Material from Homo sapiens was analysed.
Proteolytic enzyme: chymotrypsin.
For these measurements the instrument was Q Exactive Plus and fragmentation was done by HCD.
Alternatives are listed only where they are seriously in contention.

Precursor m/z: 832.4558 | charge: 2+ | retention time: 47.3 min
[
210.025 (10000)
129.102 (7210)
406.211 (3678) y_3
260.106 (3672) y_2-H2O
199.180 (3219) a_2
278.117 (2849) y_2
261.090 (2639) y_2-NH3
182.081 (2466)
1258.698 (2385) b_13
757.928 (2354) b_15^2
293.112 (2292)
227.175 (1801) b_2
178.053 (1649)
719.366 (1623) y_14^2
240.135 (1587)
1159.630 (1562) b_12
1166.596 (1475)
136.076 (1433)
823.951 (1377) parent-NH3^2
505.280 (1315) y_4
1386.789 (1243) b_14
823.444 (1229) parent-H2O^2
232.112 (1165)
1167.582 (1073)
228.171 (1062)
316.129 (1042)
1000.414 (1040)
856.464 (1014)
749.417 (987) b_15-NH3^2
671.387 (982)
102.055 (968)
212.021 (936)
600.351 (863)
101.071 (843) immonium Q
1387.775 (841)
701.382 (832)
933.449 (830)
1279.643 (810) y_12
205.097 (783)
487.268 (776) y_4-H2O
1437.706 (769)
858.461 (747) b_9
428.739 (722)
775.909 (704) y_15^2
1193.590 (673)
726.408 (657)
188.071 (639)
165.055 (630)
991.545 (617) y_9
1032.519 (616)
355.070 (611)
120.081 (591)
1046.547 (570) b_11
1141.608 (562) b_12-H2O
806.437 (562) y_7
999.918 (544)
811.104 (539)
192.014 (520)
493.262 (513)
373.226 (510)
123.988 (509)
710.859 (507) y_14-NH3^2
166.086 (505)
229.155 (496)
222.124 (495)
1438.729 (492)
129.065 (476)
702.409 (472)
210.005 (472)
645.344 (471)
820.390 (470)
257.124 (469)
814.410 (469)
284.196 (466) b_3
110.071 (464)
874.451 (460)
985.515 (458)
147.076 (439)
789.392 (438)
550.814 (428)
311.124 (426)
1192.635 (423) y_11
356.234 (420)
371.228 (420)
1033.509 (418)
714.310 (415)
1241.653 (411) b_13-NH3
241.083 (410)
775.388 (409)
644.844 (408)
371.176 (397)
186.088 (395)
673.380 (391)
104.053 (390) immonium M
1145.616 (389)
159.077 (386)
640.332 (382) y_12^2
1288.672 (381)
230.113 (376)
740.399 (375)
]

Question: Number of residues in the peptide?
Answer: Number of residues: 16.

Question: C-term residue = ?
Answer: M, that is, methionine.

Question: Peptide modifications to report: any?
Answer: No, none to report.

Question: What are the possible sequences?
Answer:
- LLGTSNSGKSTIVKQM	99%

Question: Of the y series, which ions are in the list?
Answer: y2, y3, y4, y7, y9, y11, y12, y14 and y15.

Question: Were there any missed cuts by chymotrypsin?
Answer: After L1 and L2; 2 in total.